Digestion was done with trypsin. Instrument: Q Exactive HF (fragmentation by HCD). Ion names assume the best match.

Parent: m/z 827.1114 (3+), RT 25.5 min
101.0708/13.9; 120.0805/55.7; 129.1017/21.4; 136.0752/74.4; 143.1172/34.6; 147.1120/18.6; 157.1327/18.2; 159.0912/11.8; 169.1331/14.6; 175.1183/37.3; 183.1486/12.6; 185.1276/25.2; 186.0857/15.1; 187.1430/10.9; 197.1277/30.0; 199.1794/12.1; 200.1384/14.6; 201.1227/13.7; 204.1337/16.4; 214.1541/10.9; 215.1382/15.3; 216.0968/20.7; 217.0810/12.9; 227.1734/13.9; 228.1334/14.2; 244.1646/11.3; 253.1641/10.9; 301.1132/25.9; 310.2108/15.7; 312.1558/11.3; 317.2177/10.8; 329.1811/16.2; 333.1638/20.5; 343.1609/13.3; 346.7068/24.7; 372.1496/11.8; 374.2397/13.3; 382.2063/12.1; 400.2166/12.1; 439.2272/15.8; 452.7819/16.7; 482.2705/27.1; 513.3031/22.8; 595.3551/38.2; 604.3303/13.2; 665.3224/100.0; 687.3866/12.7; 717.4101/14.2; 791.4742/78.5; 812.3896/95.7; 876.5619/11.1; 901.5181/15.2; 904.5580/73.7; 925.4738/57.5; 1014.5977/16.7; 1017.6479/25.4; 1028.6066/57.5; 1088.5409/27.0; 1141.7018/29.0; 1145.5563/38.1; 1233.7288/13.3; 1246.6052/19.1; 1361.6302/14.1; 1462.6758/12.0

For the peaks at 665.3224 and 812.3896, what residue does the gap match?
The interval measures 147.0672 and matches phenylalanine (F), residue mass 147.0684.

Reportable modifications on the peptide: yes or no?
Nope.

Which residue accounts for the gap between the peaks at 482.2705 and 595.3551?
Observed 113.0846, residue mass 113.0841, matched to leucine or isoleucine (L/I).

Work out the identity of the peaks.
  120.0805 imm(F)
  136.0752 imm(Y)
  169.1331 PV-CO internal
  175.1183 y1
  187.1430 LT-CO internal
  197.1277 PV internal
  199.1794 IL-CO internal
  215.1382 LT internal
  217.0810 TD internal
  227.1734 IL internal
  253.1641 b2-NH3
  310.2108 IPV internal
  333.1638 y5^2
  346.7068 b6^2
  439.2272 y3
  452.7819 b8^2
  482.2705 b4
  595.3551 b5
  665.3224 y5
  687.3866 b13-H2O^2
  791.4742 b7
  812.3896 y6
  876.5619 a8
  904.5580 b8
  925.4738 y7
  1017.6479 b9
  1088.5409 y8
  1145.5563 y9
  1246.6052 y10
  1361.6302 y11
  1462.6758 y12

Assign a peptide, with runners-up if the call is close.
IRPDIPVILTDTGYLFPETYR (99%)